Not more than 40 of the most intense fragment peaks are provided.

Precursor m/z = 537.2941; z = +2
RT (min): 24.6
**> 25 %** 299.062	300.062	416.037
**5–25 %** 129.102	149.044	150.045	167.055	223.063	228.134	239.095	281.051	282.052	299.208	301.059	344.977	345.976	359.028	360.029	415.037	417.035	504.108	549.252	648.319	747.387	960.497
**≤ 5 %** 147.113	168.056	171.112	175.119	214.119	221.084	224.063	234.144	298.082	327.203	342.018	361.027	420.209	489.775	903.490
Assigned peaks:
m/z 147.113: y1
m/z 234.144: y2
m/z 420.209: y4
m/z 549.252: y5
m/z 648.319: y6
m/z 747.387: y7
m/z 960.497: y10
m/z 171.112: b2
m/z 228.134: b3
m/z 327.203: b4
m/z 129.102: y1-H2O
m/z 299.208: a4
First choice: LGGVVVEGESK, fairly high, 90%
Modifications: none
Intensity explained: 14%
Bonds covered: 9 of 10
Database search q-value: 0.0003
Order taken from the database: G8-E9

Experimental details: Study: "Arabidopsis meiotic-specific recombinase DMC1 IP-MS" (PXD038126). This one is from Arabidopsis thaliana. The study searched for regulators of the meiotic recombinase DMC1 stability in Arabidopsis by anti-FLAG immunoprecipitation-mass spectrometry of DMC1-FLAG transgenic plants, with empty-vector (FLAG) plants used to remove background interactors. Candidate interactors were analysed for GO enrichment and DMC1 ubiquitination sites were mapped. Conditions of this sample: treatment: anti-FLAG immunoprecipitation. Peptides were produced with trypsin as the protease. Precursors were fragmented using HCD; instrument: Orbitrap Fusion Lumos.